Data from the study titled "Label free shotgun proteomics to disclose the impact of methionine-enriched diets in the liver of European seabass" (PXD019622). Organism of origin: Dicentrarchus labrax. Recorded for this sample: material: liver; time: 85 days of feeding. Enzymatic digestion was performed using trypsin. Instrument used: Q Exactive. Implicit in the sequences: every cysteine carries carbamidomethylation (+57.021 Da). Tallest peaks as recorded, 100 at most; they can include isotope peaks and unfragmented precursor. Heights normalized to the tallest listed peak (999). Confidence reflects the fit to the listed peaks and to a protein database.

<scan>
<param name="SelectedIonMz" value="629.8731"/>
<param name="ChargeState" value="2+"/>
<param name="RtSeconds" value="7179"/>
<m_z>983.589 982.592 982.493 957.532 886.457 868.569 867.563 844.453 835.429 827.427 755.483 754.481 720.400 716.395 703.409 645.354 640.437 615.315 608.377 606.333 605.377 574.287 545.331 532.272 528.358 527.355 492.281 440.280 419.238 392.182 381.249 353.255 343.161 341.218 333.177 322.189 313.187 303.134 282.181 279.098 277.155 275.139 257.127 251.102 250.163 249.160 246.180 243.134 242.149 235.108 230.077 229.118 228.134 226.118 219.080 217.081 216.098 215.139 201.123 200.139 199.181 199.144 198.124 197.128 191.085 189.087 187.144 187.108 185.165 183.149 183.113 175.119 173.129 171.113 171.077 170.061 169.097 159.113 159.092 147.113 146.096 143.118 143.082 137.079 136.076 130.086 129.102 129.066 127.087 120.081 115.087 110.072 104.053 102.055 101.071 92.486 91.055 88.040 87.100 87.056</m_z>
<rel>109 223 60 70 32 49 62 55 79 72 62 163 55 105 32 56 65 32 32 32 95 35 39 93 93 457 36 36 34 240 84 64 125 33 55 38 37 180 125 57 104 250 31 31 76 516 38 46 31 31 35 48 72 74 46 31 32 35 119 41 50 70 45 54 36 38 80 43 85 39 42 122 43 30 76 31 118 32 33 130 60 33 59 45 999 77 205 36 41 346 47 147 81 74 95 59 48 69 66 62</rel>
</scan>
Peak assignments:
147.113	y1 +K
246.180	y2 +V
527.355	y5 +PAL
640.437	y6 +L
754.481	y7 +N
867.563	y8 +L
982.592	y9 +D
277.155	b2 +LY
392.182	b3 +D
129.102	y1-H2O
130.086	y1-NH3
249.160	a2
282.181	internal-LPA
341.218	internal-LNL
343.161	internal-DLN
381.249	internal-PALV
87.056	Imm-N
88.040	Imm-D
136.076	Imm-Y
137.079	Imm-Y 13C
250.163	a2 13C
528.358	y5 13C
755.483	y7 13C
868.569	y8 13C
983.589	y9 13C
Ranking:
1. LYDLNLPALVK [99%]
Modifications: none | Calculated monoisotopic mass: 1257.7333 Da | Matched intensity: 47% | Cleavages seen: 7 of 10 | Protein's organism: Dicentrarchus labrax